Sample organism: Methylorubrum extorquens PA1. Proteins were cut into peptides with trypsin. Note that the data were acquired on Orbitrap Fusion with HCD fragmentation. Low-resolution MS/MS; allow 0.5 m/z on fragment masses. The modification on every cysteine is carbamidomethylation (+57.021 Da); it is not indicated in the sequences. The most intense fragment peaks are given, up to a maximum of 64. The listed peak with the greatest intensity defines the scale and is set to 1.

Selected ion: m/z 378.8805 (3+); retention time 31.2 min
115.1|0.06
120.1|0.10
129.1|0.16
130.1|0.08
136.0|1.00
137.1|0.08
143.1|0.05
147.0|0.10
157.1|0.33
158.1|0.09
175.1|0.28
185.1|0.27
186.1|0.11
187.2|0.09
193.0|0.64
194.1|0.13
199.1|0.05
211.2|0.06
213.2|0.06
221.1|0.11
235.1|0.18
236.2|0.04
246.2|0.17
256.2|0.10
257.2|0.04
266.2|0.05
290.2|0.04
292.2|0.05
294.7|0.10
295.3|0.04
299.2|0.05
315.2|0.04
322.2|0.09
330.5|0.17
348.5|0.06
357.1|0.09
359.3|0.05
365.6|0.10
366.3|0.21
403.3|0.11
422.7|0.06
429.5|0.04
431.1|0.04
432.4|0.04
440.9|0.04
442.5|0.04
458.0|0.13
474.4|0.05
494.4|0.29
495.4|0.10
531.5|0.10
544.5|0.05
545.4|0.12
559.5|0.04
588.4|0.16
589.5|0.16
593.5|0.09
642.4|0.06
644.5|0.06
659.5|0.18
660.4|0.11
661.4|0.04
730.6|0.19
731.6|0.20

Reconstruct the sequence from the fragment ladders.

A precursor at m/z 378.8805 with charge 3+ means a neutral mass of 1133.620 Da.

y-ion ladder, read starting at the C-terminus, from H2O plus a proton (19.018):
y1 175.1: +156.1 = R
y2 290.2: +115.1 = D
y3 403.3: +113.1 = L/I
y4 531.5: +128.2 = K/Q
y5 588.4: +56.9 = G
y6 659.5: +71.1 = A
y7 730.6: +71.1 = A
From the last y ion to the whole peptide (MH+): 404.0 = a stretch that the mass alone does not identify

b series read N-terminus first; origin at a proton (1.007):
b2 221.1: +220.1 = a gap that could be G + Y
b3 292.2: +71.1 = A

b 292.2 plus y 730.6 differs from the neutral mass plus two protons by 112.8 = L/I

Combined: <220.1>ALAAG(K/Q)LDR. These steps give only the mass of each gap. Each L may be isoleucine.

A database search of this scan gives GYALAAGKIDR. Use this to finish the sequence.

220.1: GY, 220.085 by calculation
The peptide's calculated mass is 1133.619 Da.

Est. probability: 0.99
Marked peaks:
| m/z | ion |
|---|---|
| 136.0 | imm. Y |
| 193.0 | a2 |
| 157.1 | y1-H2O |
| 175.1 | y1 |
| 730.6 | y7 |
| 659.5 | y6 |
| 330.5 | y6++ |
| 588.4 | y5 |
| 458.0 | y9++ |
| 221.1 | b2 |
| 403.3 | y3 |
| 365.6 | y7++ |
| 294.7 | y5++ |
| 531.5 | y4 |
| 642.4 | y6-NH3 |
| 292.2 | b3 |
| 290.2 | y2 |